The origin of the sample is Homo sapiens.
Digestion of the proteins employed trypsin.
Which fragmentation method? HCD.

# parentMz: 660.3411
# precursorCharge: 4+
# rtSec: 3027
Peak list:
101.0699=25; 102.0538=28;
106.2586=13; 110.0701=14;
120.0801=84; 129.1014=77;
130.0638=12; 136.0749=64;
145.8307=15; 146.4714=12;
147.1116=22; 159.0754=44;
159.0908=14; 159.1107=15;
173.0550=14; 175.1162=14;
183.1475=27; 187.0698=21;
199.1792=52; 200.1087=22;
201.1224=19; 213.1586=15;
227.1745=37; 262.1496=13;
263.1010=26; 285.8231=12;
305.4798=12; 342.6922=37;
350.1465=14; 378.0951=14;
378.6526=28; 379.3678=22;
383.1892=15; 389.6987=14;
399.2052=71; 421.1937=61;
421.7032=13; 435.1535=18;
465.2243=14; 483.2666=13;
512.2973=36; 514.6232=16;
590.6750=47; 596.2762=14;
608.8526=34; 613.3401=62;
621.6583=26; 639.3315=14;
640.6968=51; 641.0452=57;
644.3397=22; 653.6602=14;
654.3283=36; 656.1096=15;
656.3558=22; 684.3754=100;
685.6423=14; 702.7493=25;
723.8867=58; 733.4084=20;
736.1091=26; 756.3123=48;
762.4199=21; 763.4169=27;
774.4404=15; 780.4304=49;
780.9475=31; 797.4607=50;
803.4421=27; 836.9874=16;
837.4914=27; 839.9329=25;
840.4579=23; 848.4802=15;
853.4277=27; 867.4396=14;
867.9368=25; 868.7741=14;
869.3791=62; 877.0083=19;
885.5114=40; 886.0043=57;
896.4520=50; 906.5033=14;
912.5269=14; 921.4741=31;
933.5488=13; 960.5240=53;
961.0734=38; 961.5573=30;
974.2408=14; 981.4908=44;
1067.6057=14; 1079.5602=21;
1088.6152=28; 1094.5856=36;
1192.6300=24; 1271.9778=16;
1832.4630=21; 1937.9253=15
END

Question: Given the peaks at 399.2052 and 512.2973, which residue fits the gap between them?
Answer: The difference is 113.0921, which corresponds to leucine or isoleucine (L/I), residue mass 113.0841.

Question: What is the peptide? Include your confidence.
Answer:
1. DDM(ox)IHQLPLLTEKQYIATIHSR - very high

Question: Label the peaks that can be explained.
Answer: y1+ 175.12; y2+ 262.15; y3+ 399.21; y3++ 200.11; y4+ 512.30; y5+ 613.34; y6+ 684.38; y6++ 342.69; y7+ 797.46; y8+ 960.52; y10++ 608.85; y12++ 723.89; y13++ 780.43; y14++ 836.99; y15++ 885.51; y15+++ 590.68; y20+++ 803.44; b3+ 378.10; b6+ 756.31; b6++ 378.65; b7+ 869.38; b14++ 839.93; b15++ 921.47; imm(Q) 101.07; imm(E) 102.05; imm(H) 110.07; imm(Y) 136.07; y14++ iso1 837.49

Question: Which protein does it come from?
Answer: Nuclear pore complex protein Nup205 (NUP205, Q92621), residues 292 to 313.

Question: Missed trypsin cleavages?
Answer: 1, after K13.

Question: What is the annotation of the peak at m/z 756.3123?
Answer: The m/z 756.3123 peak is b6+, meaning the first 6 residues (DDMIHQ), charge 1+.

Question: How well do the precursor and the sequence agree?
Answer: The error is -8.8 ppm relative to the theoretical m/z of 660.3469.